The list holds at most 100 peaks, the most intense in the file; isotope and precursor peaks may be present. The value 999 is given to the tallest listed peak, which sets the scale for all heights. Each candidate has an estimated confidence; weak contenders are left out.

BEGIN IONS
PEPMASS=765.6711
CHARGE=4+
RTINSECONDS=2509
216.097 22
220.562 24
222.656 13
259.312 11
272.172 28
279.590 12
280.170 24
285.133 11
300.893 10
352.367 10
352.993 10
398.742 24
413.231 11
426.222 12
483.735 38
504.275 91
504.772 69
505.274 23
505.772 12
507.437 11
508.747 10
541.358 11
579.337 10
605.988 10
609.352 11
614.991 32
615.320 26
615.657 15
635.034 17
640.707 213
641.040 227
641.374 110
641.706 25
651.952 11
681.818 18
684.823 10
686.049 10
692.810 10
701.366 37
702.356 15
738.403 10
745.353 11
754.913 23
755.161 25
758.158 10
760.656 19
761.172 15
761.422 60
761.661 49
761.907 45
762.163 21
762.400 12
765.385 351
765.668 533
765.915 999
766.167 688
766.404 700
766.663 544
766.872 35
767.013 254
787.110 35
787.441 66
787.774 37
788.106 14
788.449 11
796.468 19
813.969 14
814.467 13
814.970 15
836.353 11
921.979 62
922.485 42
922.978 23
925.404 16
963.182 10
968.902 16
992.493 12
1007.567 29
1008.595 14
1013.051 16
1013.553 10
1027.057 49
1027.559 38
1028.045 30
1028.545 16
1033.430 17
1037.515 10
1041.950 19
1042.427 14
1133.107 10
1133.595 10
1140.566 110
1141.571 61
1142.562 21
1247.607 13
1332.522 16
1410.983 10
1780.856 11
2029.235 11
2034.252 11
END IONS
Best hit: TGTVARDPVQDHRPLAQPLPNPSAPLRR
Posterior probability: 90%
Could also be: none
Modifications: none
Chemical formula: C132H219N45O39
Error: +0.5 ppm
Cleavages seen: 8 of 27
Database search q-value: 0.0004
From protein: Katanin p80 WD40 repeat-containing subunit B1 (KATNB1, Q9BVA0)
Residues: 308-335
Protein's organism: Homo sapiens
Measured neutral mass: 3058.655 Da
Order taken from the database: T1-D7, P8-D11, H12-R13, P14-Q17, P18-L19, P20-N21, P22-A24, L26-R28
What each peak is: y3^2 +LRR (222.656), y4 +P (541.358), y7 +PSA (796.468), y7^2 (398.742), y9 +PN (1007.567), y11^2 +PL (609.352), y15^2 (813.969), y17^3 +HR (640.707), y21^3 (787.110), b7 (701.366), b11 (1140.566), b17^2 (921.979), b17^3 (614.991), b19^2 +PL (1027.057), b10-18^2 (504.275), precursor-18^4 (761.172), precursor-17^4 (761.422), precursor^4 (765.668), b17^3 isotope (615.320), b17^3 2nd isotope (615.657), y17^3 isotope (641.040), y17^3 2nd isotope (641.374), y17^3 3rd isotope (641.706), precursor^4 isotope (765.915), precursor^4 2nd isotope (766.167), y21^3 isotope (787.441), y21^3 2nd isotope (787.774), y21^3 3rd isotope (788.106), y15^2 isotope (814.467), y15^2 2nd isotope (814.970), b17^2 isotope (922.485), b19^2 isotope (1027.559), b11 isotope (1141.571)

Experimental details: The analysed material came from Homo sapiens. The sample: strain: HEK293; material: cell lysate; extract: GFP-Trap affinity pull-down. Proteolytic enzyme: trypsin. Spectra from Q Exactive HF-X, fragmentation method HCD.